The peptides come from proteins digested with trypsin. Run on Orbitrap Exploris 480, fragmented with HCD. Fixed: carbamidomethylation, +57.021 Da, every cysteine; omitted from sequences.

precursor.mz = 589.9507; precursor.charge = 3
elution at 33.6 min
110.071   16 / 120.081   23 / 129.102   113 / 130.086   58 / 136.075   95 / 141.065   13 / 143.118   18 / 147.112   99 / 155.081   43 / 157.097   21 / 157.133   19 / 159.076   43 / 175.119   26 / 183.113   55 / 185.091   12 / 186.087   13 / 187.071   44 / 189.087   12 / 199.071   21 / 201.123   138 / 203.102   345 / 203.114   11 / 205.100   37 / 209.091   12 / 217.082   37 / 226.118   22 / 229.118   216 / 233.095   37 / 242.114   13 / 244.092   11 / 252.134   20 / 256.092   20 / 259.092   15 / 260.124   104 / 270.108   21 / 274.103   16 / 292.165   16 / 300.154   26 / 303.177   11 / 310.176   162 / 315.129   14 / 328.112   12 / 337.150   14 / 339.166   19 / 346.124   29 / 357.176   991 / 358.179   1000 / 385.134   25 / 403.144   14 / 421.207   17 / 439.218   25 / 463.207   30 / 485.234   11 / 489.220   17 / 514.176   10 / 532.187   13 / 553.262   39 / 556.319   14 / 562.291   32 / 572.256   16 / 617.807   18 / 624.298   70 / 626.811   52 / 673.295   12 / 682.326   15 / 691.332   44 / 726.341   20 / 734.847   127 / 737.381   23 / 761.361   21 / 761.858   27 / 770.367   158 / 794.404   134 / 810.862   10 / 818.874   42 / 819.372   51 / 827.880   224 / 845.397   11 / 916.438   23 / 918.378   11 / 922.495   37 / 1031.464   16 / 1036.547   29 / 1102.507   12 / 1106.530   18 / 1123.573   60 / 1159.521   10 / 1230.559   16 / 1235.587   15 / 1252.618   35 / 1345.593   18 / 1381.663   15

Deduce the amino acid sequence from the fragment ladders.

At charge 3+, a precursor m/z of 589.9507 gives a neutral mass of 1766.830 Da.

y series read C-terminus first; origin at water plus a proton (19.018):
y1 147.112: +128.094 = K
y2 310.176: +163.064 = Y
y3 439.218: +129.042 = E
y4 553.262: +114.044 = N
y5 624.298: +71.036 = A
y6 737.381: +113.083 = L/I
y7 794.404: +57.023 = G
y8 922.495: +128.091 = K
y9 1036.547: +114.052 = N
y10 1123.573: +87.026 = S
y11 1252.618: +129.045 = E
y12 1381.663: +129.045 = E
Step from the final y ion to the whole peptide (MH+): 386.17 = unidentified residues

b series, read from the N-terminus, starting from a proton (1.007):
b2 229.118: +228.111 = a gap (could be D + L/I, or E + V, or M + P, in either order)
b3 300.154: +71.036 = A
b(n) 1031.464: +731.310 = unidentified residues

The complement of y 1381.663 lies 87.03 from b 300.154: S

From these steps alone: <228.111>ASEESNKGLANEYK. L is written for L/I.

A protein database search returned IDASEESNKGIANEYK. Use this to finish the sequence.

ID weighs 228.111, for the gap of 228.111.
Its calculated mass is 1766.832 Da, and the precursor gives 1766.830.

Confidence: 0.99
Annotation:
y1	147.112
y2	310.176
y3	439.218
y4	553.262
y5	624.298
y6	737.381
y7	794.404
y8	922.495
y9	1036.547
y10	1123.573
y10 2+	562.291
y11	1252.618
y11 2+	626.811
y12	1381.663
y12 2+	691.332
y13 2+	734.847
y14 2+	770.367
y15 2+	827.880
b2	229.118
b3	300.154
b10	1031.464
y1-H2O	129.102
y1-NH3	130.086
y2-H2O	292.165
y3-H2O	421.207
y11-NH3	1235.587
y11-H2O 2+	617.807
y12-H2O 2+	682.326
y13-NH3 2+	726.341
y14-H2O 2+	761.361
y14-NH3 2+	761.858
y15-H2O 2+	818.874
y15-NH3 2+	819.372
a2	201.123
int DAS-H2O	256.092
int DAS	274.103
int ANE	315.129
int SEE-H2O	328.112
int SEE	346.124
int DASE	403.144
imm(Y)	136.075